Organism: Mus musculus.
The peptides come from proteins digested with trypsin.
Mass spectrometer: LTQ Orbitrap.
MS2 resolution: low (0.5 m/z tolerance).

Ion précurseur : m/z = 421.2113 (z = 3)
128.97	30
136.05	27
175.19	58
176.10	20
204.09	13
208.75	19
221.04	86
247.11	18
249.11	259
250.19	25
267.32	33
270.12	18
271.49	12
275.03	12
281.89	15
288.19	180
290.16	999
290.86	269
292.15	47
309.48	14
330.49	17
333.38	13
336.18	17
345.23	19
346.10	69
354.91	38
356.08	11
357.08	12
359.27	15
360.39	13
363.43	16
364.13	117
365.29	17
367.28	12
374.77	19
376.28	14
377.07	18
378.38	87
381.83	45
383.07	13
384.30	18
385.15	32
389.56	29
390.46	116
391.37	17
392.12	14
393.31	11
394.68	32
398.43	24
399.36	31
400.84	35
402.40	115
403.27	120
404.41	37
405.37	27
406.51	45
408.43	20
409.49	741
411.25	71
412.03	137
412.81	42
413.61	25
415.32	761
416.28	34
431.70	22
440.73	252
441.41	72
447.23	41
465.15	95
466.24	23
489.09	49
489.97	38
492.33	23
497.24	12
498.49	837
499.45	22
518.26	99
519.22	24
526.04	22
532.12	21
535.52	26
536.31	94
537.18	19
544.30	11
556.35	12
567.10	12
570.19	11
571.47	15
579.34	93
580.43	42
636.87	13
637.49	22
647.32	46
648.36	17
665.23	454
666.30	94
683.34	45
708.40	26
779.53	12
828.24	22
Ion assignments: 175.19 [y1+ +R] | 288.19 [y2+ +L] | 579.34 [y4+ +YK] | 290.16 [y4++] | 708.40 [y5+ +E] | 354.91 [y5++] | 390.46 [y6++ +A] | 440.73 [y7++ +T] | 498.49 [y8++ +D] | 378.38 [y9+++ +H] | 683.34 [b6+] | 249.11 [b2-H2O+] | 364.13 [b3-H2O+] | 465.15 [b4-H2O+] | 665.23 [b6-H2O+] | 415.32 [prec-H2O+++] | 136.05 [Imm-Y] | 365.29 [b3-H2O+ isotope] | 466.24 [b4-H2O+ isotope] | 580.43 [y4+ isotope] | 666.30 [b6-H2O+ isotope]
Hits: {"EHDTAEYKLR": 0.99}
Elemental formula: C54H84N16O19
Theoretical neutral mass: 1260.6099 Da
Mass error: +1.7 ppm
Explained intensity: 58%
Protein match: Tyrosine-protein phosphatase non-receptor type 6 (Ptpn6, P29351)
Position in protein: 384-393
Precursor neutral mass: 1260.612 Da
Order taken from the database: Y7-K8